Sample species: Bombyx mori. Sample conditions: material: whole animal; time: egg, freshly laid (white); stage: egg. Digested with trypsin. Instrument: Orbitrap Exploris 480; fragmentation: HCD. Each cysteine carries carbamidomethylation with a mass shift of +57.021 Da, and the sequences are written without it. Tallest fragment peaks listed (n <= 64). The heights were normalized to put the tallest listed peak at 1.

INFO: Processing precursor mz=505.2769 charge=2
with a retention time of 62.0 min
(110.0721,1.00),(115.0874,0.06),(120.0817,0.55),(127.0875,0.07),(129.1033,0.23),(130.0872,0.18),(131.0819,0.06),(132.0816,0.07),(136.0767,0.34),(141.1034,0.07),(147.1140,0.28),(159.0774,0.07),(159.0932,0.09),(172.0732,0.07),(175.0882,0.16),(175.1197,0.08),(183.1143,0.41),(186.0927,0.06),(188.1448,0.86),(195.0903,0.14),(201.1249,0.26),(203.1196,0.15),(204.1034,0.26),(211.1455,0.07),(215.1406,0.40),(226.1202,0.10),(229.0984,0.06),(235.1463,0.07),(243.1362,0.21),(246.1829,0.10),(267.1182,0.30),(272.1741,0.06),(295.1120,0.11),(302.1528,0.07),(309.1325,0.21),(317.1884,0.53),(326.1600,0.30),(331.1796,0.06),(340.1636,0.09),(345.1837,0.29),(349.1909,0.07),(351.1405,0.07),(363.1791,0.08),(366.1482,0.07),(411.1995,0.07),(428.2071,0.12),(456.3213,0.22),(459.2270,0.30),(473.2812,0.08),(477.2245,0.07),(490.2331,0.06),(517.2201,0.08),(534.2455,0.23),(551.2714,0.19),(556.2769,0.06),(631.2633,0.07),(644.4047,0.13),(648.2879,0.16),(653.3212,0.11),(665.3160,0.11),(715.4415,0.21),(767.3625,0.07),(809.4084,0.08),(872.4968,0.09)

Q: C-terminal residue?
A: Lysine [K].

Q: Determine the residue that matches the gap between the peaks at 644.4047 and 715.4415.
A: A gap of 71.0368 fits alanine (A), residue mass 71.0371.

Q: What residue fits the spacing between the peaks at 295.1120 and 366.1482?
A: Subtraction gives 71.0362, which matches the residue mass of alanine (A) (71.0371).

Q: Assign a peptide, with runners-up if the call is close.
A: M[Oxidation]FASTPLVK
Confidence: 0.99

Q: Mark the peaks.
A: y1 147.1140, y2 246.1829, y4 456.3213, y6 644.4047, y7 715.4415, b2 295.1120, b3 366.1482, y1-H2O 129.1033, y1-NH3 130.0872, b3-CH4SO 302.1528, b5-CH4SO 490.2331, a2 267.1182, imm(F) 120.0817

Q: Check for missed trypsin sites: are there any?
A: No site was missed.

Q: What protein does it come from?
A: UTP--glucose-1-phosphate uridylyltransferase (A0A8R1WMA5), residues 436 to 444; the same sequence is also encoded elsewhere (other genes: 3).